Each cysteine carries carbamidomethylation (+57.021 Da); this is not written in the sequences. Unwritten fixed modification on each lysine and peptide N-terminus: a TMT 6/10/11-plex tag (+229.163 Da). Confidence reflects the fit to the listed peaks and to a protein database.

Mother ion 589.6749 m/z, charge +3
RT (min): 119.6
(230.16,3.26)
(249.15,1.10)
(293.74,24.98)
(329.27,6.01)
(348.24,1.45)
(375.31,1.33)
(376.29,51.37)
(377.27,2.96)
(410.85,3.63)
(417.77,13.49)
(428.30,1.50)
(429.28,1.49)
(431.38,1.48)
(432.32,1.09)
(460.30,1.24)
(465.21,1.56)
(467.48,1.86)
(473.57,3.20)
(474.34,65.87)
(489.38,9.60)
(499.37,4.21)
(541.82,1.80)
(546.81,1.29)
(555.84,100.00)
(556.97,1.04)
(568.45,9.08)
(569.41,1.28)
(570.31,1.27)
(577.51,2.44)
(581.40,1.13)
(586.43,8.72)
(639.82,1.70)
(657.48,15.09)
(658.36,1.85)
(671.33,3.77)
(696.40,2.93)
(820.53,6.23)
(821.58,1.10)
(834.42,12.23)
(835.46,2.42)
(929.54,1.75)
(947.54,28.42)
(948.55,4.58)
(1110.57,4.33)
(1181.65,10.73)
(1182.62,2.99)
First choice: TNPEYIYAPLK
Reliability: confident
PTMs: only the fixed ones
Chemical formula: C78[13C]8H133N15[15N]2O22
Mass error: +0.5 ppm
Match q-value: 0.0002
Species: Homo sapiens
Precursor neutral mass: 1766.003 Da
Order not shown by the fragments: T1-E4
Peak labels:
(230.16,3.26) ?
(249.15,1.10) ?
(293.74,24.98) y(3)(2+)
(329.27,6.01) y(4)(2+)
(348.24,1.45) ?
(375.31,1.33) ?
(376.29,51.37) y(1)
(377.27,2.96) y(1) M+1
(410.85,3.63) y(5)(2+)
(417.77,13.49) b(5)(2+)
(428.30,1.50) ?
(429.28,1.49) ?
(431.38,1.48) ?
(432.32,1.09) ?
(460.30,1.24) ?
(465.21,1.56) ?
(467.48,1.86) ?
(473.57,3.20) ?
(474.34,65.87) b(6)(2+)
(489.38,9.60) y(2)
(499.37,4.21) ?
(541.82,1.80) ?
(546.81,1.29) ?
(555.84,100.00) b(7)(2+)
(556.97,1.04) ?
(568.45,9.08) y(3)-H2O
(569.41,1.28) y(3)-H2O M+1
(570.31,1.27) ?
(577.51,2.44) ?
(581.40,1.13) ?
(586.43,8.72) y(3)
(639.82,1.70) ?
(657.48,15.09) y(4)
(658.36,1.85) y(4) M+1
(671.33,3.77) b(4)
(696.40,2.93) b(10)(2+)
(820.53,6.23) y(5)
(821.58,1.10) y(5) M+1
(834.42,12.23) b(5)
(835.46,2.42) b(5) M+1
(929.54,1.75) ?
(947.54,28.42) b(6)
(948.55,4.58) b(6) M+1
(1110.57,4.33) b(7)
(1181.65,10.73) b(8)
(1182.62,2.99) b(8) M+1

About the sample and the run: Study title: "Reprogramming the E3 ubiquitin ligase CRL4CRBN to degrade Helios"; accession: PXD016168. Species sampled: Homo sapiens. Peptides were produced with trypsin as the protease. Spectra from Orbitrap Fusion Lumos, fragmentation method CID. Fragment masses are of low resolution, good to about 0.5 m/z.